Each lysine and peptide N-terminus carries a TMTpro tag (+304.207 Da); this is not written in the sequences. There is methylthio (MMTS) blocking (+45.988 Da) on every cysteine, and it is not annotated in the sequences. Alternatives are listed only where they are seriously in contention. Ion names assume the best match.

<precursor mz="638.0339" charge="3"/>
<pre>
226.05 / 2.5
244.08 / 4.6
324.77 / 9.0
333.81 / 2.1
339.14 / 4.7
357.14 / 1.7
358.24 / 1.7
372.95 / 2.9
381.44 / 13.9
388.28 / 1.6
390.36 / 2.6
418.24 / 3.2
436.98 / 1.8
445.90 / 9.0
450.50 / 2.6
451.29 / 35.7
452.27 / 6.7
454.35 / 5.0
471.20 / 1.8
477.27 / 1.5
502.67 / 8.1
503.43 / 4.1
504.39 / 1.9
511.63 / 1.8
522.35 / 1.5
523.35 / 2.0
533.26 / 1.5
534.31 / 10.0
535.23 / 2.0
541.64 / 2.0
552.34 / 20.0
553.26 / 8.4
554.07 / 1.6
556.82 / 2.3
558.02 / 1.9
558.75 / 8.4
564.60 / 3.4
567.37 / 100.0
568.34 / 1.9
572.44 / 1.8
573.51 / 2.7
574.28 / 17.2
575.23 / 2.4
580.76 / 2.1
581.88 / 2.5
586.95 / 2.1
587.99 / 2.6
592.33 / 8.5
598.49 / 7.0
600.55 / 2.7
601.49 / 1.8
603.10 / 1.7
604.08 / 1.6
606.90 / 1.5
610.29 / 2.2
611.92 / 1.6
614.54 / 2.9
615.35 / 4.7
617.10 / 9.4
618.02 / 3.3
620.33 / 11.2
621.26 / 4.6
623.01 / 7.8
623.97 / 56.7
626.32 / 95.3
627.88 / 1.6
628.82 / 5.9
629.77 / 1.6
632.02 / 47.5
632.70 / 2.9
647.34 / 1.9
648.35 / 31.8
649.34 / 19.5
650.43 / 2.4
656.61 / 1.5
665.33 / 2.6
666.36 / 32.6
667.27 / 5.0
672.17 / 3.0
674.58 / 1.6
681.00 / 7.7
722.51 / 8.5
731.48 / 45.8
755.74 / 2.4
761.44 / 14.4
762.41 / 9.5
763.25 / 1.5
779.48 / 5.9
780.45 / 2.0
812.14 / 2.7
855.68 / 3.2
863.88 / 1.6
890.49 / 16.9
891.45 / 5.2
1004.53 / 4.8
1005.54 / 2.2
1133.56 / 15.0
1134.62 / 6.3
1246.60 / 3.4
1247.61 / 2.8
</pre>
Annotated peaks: 567.37 = b7++ | 623.97 = b8++ | 632.02 = precursor-H2O+++ | 731.48 = b10++ | 451.29 = y1 | 666.36 = y3 | 648.35 = b3 | 552.34 = y2 | 890.49 = b5 | 1133.56 = b7 | 761.44 = b4 | 381.44 = b4++ or y4-H2O++ | 620.33 = a3 | 534.31 = y2-H2O | 445.90 = b5++ or y5-H2O++ | 324.77 = b3++ or y3-H2O++ | 722.51 = b10-H2O++ | 558.75 = b7-H2O++ or b7-NH3++ | 553.26 = y2 iso1 | 502.67 = b6++ or y6-H2O++ | 681.00 = b9++ | 452.27 = y1 iso1 | 1134.62 = b7 iso1 | 779.48 = y4 | 667.27 = y3 iso1 | 1004.53 = b6 | 418.24 = b1 | 780.45 = y4 iso1 | 535.23 = y2-H2O iso1
Likeliest peptide: LTELENELNTK - confident, 99%
Modifications: only the fixed ones | Chemical formula: C71[13C]14H144N16[15N]4O28 | Theoretical neutral mass: 1911.0810 Da | Bonds covered: 9 of 10 | Source protein: Afadin (AFDN, P55196) | Position in protein: 1814-1824 | Protein's organism: Homo sapiens | Neutral mass: 1911.080 Da

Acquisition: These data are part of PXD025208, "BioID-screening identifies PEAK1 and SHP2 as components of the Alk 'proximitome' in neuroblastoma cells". organism=Homo sapiens. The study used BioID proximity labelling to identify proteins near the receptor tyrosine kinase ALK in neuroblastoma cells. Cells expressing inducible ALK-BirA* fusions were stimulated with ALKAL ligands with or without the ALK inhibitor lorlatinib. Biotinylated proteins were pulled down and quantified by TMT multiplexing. Sample conditions: strain: neuroblastoma cell line expressing inducible ALK-BirA*; material: cells; extract: streptavidin pull-down of biotinylated proteins. The protein sample was treated with trypsin for digestion. Mass spectrometer Orbitrap Fusion Lumos, fragmentation CID. Fragments were measured at unit resolution, so match them within 0.5 m/z.